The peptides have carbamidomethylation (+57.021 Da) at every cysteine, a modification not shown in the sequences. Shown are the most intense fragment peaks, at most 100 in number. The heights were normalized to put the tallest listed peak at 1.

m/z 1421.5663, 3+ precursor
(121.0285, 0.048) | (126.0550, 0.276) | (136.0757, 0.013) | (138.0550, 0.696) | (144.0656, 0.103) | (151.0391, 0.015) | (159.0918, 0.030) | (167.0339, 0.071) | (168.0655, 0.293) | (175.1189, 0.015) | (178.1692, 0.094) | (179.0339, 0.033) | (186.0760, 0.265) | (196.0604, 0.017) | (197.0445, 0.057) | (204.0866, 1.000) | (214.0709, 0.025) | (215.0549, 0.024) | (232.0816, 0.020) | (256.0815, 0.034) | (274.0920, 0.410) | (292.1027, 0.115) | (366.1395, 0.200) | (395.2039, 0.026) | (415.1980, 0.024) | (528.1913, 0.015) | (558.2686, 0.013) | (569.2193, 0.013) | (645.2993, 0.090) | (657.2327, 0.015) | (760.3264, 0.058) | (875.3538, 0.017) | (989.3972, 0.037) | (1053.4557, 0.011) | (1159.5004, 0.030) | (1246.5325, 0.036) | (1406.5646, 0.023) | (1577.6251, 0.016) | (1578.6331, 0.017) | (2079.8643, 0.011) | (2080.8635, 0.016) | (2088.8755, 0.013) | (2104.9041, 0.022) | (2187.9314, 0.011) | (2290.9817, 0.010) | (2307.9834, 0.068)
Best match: LDWLGN[Glycan:HexNAc6Hex4NeuAc1]CSGLNDDSYGYR
Match confidence: 90%
Elemental formula: C173H264N32O90S | Monoisotopic mass: 4261.6786 Da | Precursor mass error: -0.4 ppm | Bond coverage: 12 of 17 | Taxon: Mus musculus | Order not shown by the fragments: L1-W3, G5-N6, G9-L10, G16-Y17
Ion assignments:
y1 175.1189
y3 395.2039
y4 558.2686
y5 645.2993
y6 760.3264
y7 875.3538
y8 989.3972
y10 1159.5004
y11 1246.5325
y12 1406.5646
y14 1577.6251
b3 415.1980
HexNAc fragment 138.0550
HexNAc fragment 144.0656
HexNAc-2H2O 168.0655
HexNAc-H2O 186.0760
HexNAc 204.0866
NeuAc-H2O 274.0920
NeuAc 292.1027
HexHexNAc 366.1395
Hex2HexNAc 528.1913
HexHexNAcNeuAc 657.2327
Y0 2104.9041
Y1 2307.9834
imm Y 136.0757
imm W 159.0918
y14 M+1 1578.6331

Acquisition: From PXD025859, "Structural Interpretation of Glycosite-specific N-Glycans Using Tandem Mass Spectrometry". The peptides result from digestion with trypsin. Fragmentation by HCD; spectra measured on Orbitrap Fusion Lumos.